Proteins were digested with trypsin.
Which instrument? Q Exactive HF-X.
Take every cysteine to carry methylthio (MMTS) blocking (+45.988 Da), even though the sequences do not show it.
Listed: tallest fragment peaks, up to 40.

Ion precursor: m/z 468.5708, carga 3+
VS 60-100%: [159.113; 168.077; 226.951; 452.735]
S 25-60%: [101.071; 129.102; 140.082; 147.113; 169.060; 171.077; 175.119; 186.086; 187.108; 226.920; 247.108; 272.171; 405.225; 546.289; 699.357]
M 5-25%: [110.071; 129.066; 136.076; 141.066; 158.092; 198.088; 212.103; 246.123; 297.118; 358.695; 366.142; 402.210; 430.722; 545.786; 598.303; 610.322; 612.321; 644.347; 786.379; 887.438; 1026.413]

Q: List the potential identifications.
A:
- QGQSVTSSSNRPR, 99%

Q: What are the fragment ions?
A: [(452.735, "y8²⁺"), (159.113, "int SV-CO"), (168.077, "b2-H2O"), (169.060, "b2-NH3"), (101.071, "a1"), (175.119, "y1"), (272.171, "y2"), (699.357, "y6-NH3"), (186.086, "b2"), (187.108, "int SV"), (297.118, "b3-NH3"), (402.210, "y7²⁺"), (545.786, "y10²⁺"), (786.379, "y7-NH3"), (612.321, "y5-NH3"), (887.438, "y8-NH3"), (358.695, "y6²⁺"), (158.092, "a2")]